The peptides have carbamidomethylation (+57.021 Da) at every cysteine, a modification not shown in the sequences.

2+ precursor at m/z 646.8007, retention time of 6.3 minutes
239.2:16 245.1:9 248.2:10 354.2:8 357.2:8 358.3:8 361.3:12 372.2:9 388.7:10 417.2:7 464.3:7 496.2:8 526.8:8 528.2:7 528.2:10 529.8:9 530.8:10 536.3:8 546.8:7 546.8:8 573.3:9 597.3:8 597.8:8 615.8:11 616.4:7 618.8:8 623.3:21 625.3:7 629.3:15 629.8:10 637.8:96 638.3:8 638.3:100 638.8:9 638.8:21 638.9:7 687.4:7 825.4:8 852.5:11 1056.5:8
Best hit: HTDSSITSDTTK
Probability correct: 0.99
PTMs: none
Theoretical neutral mass: 1291.5892 Da
Mass error: -1.8 ppm
Taxon: Saccharomyces cerevisiae
Neutral mass: 1291.587 Da
Labelled peaks: 239.2 (b(2)), 248.2 (y(2)), 354.2 (b(3)), 464.3 (y(4)), 528.2 (b(5)), 623.3 (b(6)-H2O), 637.8 (precursor-H2O++), 852.5 (y(8))

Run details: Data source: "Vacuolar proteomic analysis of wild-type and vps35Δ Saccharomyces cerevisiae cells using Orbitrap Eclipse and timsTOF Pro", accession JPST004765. The origin of the sample is Saccharomyces cerevisiae. The digest was prepared with trypsin. Low-resolution MS/MS; allow 0.5 m/z on fragment masses.